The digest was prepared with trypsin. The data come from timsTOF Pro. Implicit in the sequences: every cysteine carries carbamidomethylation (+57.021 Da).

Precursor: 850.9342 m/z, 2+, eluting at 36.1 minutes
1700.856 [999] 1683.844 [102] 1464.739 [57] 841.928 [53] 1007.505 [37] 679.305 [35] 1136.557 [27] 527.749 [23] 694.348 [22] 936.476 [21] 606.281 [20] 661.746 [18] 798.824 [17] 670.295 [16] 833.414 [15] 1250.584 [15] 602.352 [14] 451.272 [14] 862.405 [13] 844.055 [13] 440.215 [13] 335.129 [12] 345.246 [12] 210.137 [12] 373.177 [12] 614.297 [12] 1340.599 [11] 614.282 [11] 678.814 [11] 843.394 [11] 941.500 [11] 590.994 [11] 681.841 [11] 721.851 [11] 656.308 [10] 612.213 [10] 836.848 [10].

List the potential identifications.
* HVTLNEANGYQEVVK [high]

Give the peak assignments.
345.25 (y3), 602.35 (y5), 936.48 (y8), 1007.51 (y9), 1136.56 (y10), 1250.58 (y11), 1464.74 (y13), 451.27 (b4), 694.35 (b6), 440.22 (b8(2+)), 614.30 (b11(2+)), 678.81 (b12(2+)), 862.41 (b8-NH3), 670.30 (b12-NH3(2+)), 841.93 (prec-H2O(2+)), 1700.86 (prec)

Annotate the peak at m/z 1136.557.
The peak at m/z 1136.557 is the ion y10, which here means the last 10 residues (EANGYQEVVK), charge 1+.